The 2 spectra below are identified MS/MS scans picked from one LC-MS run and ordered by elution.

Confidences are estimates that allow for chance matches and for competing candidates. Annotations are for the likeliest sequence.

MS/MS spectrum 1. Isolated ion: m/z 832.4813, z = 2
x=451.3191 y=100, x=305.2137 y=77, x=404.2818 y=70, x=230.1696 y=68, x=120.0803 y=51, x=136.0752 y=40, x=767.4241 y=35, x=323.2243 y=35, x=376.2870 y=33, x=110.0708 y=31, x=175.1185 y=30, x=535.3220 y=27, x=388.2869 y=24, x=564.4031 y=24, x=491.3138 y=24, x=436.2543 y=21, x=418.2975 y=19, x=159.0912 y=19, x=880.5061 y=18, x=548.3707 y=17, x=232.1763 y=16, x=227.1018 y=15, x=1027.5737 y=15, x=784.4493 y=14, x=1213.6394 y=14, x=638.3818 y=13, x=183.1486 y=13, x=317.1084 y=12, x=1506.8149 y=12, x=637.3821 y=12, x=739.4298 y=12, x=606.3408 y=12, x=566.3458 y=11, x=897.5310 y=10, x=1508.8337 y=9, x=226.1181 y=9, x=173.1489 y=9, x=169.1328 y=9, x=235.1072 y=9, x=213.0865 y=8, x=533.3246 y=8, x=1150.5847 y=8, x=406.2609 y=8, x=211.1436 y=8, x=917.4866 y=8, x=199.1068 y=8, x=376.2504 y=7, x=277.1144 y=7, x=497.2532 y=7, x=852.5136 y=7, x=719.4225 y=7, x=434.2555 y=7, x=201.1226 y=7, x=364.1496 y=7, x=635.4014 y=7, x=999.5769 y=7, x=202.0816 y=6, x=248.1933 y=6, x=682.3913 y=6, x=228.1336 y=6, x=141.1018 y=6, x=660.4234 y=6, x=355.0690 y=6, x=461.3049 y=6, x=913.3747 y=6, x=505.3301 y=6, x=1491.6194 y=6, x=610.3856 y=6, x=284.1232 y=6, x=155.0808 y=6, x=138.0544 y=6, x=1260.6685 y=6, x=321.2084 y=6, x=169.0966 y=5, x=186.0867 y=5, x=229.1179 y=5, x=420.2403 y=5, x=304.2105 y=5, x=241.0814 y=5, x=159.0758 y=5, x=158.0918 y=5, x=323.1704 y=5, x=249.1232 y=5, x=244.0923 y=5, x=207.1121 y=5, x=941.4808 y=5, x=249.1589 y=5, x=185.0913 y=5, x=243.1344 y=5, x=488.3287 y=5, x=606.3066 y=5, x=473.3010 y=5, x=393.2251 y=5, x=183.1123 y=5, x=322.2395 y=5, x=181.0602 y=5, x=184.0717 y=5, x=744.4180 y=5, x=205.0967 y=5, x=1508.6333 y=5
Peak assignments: 451.32 y1 +K(+304.21) | 566.35 y2 +D | 637.38 y3 +A | 784.45 y4 +F | 897.53 y5 +L | 1260.67 y8 +SFE | 404.28 b1 +(+304.21)-V | 491.31 b2 +S | 638.38 b3 +F | 767.42 b4 +E | 880.51 b5 +L | 1027.57 b6 +F | 1213.64 b8 +AD | 473.30 b2-H2O | 376.29 a1 | 610.39 a3 | 739.43 a4 | 852.51 a5 | 999.58 a6 | 364.15 int(SFE) | 120.08 immonium F | 305.21 whole tag
Best match: (+304.21)-VSFELFADK(+304.21) (almost certain)
Chemical formula: C66[13C]14H124N12[15N]4O21
Calculated mass: 1662.9478 Da
Bond coverage: 8 of 8
Stretches of unproven order: none

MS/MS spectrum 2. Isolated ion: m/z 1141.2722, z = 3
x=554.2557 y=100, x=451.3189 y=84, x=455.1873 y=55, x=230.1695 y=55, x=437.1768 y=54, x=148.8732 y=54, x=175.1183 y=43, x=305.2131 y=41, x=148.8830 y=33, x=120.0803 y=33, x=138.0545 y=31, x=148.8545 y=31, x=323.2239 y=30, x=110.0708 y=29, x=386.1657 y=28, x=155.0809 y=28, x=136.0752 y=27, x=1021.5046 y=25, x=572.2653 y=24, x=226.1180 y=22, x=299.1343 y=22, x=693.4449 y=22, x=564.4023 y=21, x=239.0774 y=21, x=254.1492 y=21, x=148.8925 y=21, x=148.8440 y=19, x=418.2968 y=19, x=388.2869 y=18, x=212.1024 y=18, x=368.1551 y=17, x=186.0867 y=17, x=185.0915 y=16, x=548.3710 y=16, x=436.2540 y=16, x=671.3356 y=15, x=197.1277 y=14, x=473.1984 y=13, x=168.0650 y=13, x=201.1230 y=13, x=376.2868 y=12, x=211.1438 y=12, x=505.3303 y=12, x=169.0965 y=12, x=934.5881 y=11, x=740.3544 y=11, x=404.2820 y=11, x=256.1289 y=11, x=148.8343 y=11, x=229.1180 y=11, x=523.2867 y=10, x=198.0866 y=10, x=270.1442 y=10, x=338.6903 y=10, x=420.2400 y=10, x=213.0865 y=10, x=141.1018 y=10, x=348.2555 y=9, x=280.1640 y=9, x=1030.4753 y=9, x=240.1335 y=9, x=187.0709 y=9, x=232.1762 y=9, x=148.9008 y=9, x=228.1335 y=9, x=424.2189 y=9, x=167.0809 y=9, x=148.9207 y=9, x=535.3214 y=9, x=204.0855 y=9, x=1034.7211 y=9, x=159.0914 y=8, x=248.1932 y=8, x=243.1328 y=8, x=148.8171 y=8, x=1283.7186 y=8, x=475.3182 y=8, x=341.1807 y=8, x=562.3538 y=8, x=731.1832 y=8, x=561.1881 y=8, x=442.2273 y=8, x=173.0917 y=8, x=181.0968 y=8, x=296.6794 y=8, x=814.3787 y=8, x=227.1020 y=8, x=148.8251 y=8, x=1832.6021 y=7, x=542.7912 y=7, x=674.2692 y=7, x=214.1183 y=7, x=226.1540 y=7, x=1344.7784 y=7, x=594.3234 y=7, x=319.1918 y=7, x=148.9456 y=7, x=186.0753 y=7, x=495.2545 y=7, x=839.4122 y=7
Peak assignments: 451.32 y1 +K(+304.21) | 564.40 y2 +I | 693.44 y3 +E | 934.59 y5 +LQ | 1283.72 y8 +FSD | 185.09 b2 +(+42.01)-AA | 299.13 b3 +N | 386.17 b4 +S | 473.20 b5 +S | 572.27 b6 +V | 671.34 b7 +V | 167.08 b2-H2O | 368.16 b4-H2O | 455.19 b5-H2O | 554.26 b6-H2O | 740.35 b8-H2O | 214.12 int(AAA) | 254.15 int(VPG) | 341.18 int(PGVS) | 442.23 int(PGVST) | 120.08 immonium F | 305.21 whole tag
Best match: (+42.01)-AANSSVVSVAAAATAVPGVSTVADFSDLQEIK(+304.21) (highly likely)
Chemical formula: C143[13C]7H246N36[15N]2O52
Calculated mass: 3420.7949 Da
Bond coverage: 11 of 31
Stretches of unproven order: A1-A2, S8-D24, F25-D27, L28-Q29

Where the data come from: This sample is of Mus musculus origin. Cell lysis in SDS/TEAB, S-trap trypsin digestion, TMTpro labelling, basic pH fractionation into 12 concatenated fractions; part analysed as total proteome, rest Fe-NTA phosphopeptide enriched; nanoLC C18 120 min gradient, Orbitrap Eclipse DDA. Sample details: material: chondrocytes; extract: total protein (unenriched); fraction: 12. Proteins were proteolysed with trypsin.